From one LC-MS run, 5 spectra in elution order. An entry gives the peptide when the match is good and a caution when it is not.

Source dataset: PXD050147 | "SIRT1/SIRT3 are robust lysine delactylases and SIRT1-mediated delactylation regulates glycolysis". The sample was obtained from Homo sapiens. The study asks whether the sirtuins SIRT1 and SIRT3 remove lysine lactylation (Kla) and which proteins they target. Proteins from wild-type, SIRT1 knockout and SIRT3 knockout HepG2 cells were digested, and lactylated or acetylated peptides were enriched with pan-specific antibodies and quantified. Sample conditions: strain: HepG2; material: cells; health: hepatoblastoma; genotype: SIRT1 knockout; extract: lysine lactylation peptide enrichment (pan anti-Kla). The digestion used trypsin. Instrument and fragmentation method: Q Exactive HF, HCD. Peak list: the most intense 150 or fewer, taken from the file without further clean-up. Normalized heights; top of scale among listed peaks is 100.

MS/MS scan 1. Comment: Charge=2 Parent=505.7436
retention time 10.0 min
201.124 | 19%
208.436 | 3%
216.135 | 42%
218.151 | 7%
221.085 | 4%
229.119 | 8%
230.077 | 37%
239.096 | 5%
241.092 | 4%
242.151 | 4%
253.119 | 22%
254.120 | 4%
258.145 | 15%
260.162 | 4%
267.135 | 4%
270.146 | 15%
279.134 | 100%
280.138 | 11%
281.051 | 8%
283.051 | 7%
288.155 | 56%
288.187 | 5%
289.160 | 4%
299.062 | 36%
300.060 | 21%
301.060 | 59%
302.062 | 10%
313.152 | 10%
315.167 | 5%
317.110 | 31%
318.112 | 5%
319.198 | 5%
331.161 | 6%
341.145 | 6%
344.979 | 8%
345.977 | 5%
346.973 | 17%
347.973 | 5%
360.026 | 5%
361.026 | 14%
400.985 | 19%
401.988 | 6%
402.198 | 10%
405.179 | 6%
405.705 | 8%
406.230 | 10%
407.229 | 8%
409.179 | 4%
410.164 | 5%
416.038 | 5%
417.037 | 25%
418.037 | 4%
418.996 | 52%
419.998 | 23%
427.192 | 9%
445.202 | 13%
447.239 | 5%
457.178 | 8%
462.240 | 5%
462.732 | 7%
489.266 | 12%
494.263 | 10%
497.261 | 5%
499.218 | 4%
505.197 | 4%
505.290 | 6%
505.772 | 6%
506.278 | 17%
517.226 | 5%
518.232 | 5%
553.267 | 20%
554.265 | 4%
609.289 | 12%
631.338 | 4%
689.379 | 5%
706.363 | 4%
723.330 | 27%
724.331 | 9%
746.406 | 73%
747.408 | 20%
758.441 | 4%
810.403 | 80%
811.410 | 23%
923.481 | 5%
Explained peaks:
| m/z | ion |
|---|---|
| 260.162 | a2 |
| 270.146 | b2-H2O |
| 279.134 | y2 |
| 280.138 | y2 isotope |
| 288.155 | b2 |
| 289.160 | b2 isotope |
| 313.152 | int(DSK-H2O) |
| 317.110 | int(NDS) |
| 318.112 | int(NDS) isotope |
| 331.161 | int(DSK) |
| 402.198 | b3 |
| 445.202 | int(NDSK) |
| 494.263 | y4 |
| 499.218 | b4-H2O |
| 517.226 | b4 |
| 609.289 | y5 |
| 723.330 | y6 |
| 724.331 | y6 isotope |
Best hit: SK[+72.0211]NDSKPY
ID confidence: highly likely, 90%
Intensity explained: 27%
Backbone bonds with an ion: 4 of 7
Observed mass: 1009.473 Da
Order taken from the database: S1-K2, S5-K6, P7-Y8

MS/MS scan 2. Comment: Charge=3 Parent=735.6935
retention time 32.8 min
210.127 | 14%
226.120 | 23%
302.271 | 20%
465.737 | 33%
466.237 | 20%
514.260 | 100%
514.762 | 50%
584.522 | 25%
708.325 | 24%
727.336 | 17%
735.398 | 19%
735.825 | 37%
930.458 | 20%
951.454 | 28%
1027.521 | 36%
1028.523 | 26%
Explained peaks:
| m/z | ion |
|---|---|
| 226.120 | int(PQ) |
| 465.737 | y10(2+) |
| 466.237 | y10(2+) isotope |
| 514.260 | y11(2+) |
| 514.762 | y11(2+) isotope |
| 708.325 | b7-H2O |
| 930.458 | y10 |
| 951.454 | b9 |
| 1027.521 | y11 |
| 1028.523 | y11 isotope |
Best hit: ETSHASLPQPEPPGGGGSK[+72.0211]GNK selected as M+1
ID confidence: less likely, 35%
Close rivals: ETSHASLPQPEPPGGGGSKGNK[+72.0211] selected as M+1 [less likely, 5%]
Observed mass: 2204.059 Da (M+1 peak)

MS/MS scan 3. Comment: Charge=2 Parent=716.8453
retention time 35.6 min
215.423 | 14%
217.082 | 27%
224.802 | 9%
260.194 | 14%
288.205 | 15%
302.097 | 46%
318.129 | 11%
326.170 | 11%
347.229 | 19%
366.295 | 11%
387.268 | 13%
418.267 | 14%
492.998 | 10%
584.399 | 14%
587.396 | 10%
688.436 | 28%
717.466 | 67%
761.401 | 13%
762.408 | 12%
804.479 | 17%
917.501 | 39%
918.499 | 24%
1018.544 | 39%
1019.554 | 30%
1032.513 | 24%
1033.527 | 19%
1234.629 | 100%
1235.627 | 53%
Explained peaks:
| m/z | ion |
|---|---|
| 302.097 | b3 |
| 347.229 | y2 |
| 418.267 | y3 |
| 761.401 | y6 |
| 762.408 | y6 isotope |
| 917.501 | y8 |
| 918.499 | y8 isotope |
| 1032.513 | y9 |
Best hit: GDEVDGVDEVAK[+72.0211]K
ID confidence: more likely than not, 75%
Observed mass: 1431.676 Da

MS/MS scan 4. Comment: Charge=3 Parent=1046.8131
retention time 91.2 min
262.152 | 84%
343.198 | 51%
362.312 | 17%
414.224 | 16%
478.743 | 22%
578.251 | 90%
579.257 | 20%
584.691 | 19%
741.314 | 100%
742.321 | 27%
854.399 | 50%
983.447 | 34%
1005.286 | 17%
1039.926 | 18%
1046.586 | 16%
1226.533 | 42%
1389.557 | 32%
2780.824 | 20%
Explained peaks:
| m/z | ion |
|---|---|
| 262.152 | y2 |
| 343.198 | b3 |
| 478.743 | b9(2+) |
| 578.251 | y6 |
| 579.257 | y6 isotope |
| 741.314 | y7 |
| 742.321 | y7 isotope |
| 854.399 | y8 |
| 983.447 | y9 |
| 1226.533 | y11 |
Best hit: K[+72.0211]AALDEAQGVGLDSTGYYDQEIYGGSDSR selected as M+1
ID confidence: about even, 40%
Observed mass: 3137.417 Da (M+1 peak)

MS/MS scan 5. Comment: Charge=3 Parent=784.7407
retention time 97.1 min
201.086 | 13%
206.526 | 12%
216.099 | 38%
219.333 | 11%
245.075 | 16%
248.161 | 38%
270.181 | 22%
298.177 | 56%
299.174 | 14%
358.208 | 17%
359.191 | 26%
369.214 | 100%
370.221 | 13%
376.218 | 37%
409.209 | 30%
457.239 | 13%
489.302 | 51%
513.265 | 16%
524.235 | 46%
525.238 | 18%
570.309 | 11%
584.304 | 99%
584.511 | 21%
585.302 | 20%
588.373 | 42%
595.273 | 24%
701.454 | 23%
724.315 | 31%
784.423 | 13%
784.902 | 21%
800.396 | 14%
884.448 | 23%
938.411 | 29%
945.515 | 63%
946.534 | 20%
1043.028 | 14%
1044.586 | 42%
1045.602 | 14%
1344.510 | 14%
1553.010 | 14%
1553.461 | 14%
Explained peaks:
| m/z | ion |
|---|---|
| 201.086 | int(AE) |
| 216.099 | b2 |
| 245.075 | int(DE) |
| 248.161 | y2 |
| 270.181 | int(PK[+72.0211]-CO) |
| 298.177 | int(PK[+72.0211]) |
| 358.208 | y3-H2O |
| 359.191 | y3-NH3 |
| 369.214 | int(PK[+72.0211]A) |
| 370.221 | int(PK[+72.0211]A) isotope |
| 376.218 | y3 |
| 409.209 | int(PPVD) |
| 489.302 | y4 |
| 513.265 | b4 |
| 524.235 | int(PPVDD) |
| 525.238 | int(PPVDD) isotope |
| 584.304 | b5 |
| 585.302 | b5 isotope |
| 588.373 | y5 |
| 595.273 | int(PPVDDA) |
| 701.454 | y6 |
| 884.448 | y16(2+) |
| 945.515 | y8 |
| 1044.586 | y9 |
Best hit: SQPK[+72.0211]APPVDDAEVDELVLQTK selected as M+1
ID confidence: highly likely, 90%
Intensity explained: 76%
Backbone bonds with an ion: 10 of 20
Observed mass: 2351.200 Da (M+1 peak)
Order taken from the database: S1-Q2, P3-K4, P6-E12, D14-E15, T20-K21